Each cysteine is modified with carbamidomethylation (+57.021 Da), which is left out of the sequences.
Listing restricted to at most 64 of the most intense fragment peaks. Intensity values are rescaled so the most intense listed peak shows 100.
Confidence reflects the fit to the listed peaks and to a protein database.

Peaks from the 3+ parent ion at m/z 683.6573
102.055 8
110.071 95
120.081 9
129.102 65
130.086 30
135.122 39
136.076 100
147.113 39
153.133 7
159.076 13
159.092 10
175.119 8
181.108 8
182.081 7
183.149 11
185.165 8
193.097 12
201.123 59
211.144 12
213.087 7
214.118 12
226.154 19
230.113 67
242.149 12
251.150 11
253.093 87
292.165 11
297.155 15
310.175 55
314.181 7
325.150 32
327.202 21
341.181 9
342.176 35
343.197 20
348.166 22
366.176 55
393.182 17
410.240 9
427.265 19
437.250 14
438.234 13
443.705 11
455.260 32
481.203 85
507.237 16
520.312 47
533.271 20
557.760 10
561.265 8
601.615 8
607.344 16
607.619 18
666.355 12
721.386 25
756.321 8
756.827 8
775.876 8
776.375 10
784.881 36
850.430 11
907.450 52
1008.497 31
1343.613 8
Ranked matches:
1) DLHDPKDGYTGENSPLYK | 99%
Molecular formula: C90H133N23O32
Calculated mass: 2047.9487 Da
Protein's organism: Mus musculus
Peptide ends: one end was not made by the enzyme
Assignments: 147.113 = y1 | 310.175 = y2 | 520.312 = y4 | 607.344 = y5 | 721.386 = y6 | 850.430 = y7 | 907.450 = y8 | 1008.497 = y9 | 1343.613 = y12 | 784.881 = y14++ | 607.619 = y16+++ | 366.176 = b3 | 481.203 = b4 | 129.102 = y1-H2O | 130.086 = y1-NH3 | 292.165 = y2-H2O | 775.876 = y14-H2O++ | 776.375 = y14-NH3++ | 348.166 = b3-H2O | 756.321 = b14-H2O++ | 201.123 = a2 | 159.076 = TG internal | 183.149 = PL-CO internal | 211.144 = PL internal | 213.087 = DP internal | 226.154 = PK internal | 251.150 = LH internal | 253.093 = HD internal | 341.181 = DPK internal | 561.265 = PKDGY internal | 102.055 = immonium E | 110.071 = immonium H | 136.076 = immonium Y | 756.827 = b14-H2O++ M+1

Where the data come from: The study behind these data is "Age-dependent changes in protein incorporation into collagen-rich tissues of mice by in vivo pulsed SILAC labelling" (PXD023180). Sample organism: Mus musculus. Conditions of this sample: treatment: pulsed SILAC heavy lysine diet. Protein digestion was performed with trypsin. Note that fragmentation was by HCD.